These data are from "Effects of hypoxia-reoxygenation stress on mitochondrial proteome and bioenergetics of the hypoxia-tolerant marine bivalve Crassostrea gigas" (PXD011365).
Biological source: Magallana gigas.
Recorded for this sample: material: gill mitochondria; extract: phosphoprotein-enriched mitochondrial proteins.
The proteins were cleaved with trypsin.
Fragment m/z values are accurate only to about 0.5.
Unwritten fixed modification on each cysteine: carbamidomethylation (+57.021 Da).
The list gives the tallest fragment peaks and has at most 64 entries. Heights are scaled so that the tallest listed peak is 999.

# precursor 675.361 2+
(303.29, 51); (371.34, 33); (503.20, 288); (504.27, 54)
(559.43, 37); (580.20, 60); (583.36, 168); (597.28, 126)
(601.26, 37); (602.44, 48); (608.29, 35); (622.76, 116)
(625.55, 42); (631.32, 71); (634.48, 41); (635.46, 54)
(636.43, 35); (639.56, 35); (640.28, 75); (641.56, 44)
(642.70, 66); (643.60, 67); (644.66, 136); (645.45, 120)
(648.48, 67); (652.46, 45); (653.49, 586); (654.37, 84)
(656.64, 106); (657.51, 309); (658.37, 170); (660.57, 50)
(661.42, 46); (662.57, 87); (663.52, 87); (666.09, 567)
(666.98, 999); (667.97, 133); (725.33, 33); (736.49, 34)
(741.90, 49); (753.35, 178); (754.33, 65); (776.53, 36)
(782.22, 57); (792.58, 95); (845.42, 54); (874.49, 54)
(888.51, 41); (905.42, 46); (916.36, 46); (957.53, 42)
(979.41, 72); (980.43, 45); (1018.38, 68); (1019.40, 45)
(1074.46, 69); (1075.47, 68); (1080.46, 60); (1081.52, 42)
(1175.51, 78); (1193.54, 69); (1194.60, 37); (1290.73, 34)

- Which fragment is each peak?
  753.35	y6+
979.41	y8+
1080.46	y9+
1193.54	y10+
597.28	b5+
725.33	b6+
888.51	b7+
1074.46	b9+
608.29	y5-NH3+
580.20	b5-NH3+
666.09	p-H2O++
754.33	y6+ 13C
980.43	y8+ 13C
1081.52	y9+ 13C
1194.60	y10+ 13C

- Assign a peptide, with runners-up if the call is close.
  {"RLTPEQYSVTR": "high, 99%"}

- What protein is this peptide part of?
  Peptide-methionine (R)-S-oxide reductase (CGI_10023132, K1RFH8), residues 69 to 79 (other genes whose proteins hold it: 1).

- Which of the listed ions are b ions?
  b5, b6, b7 and b9.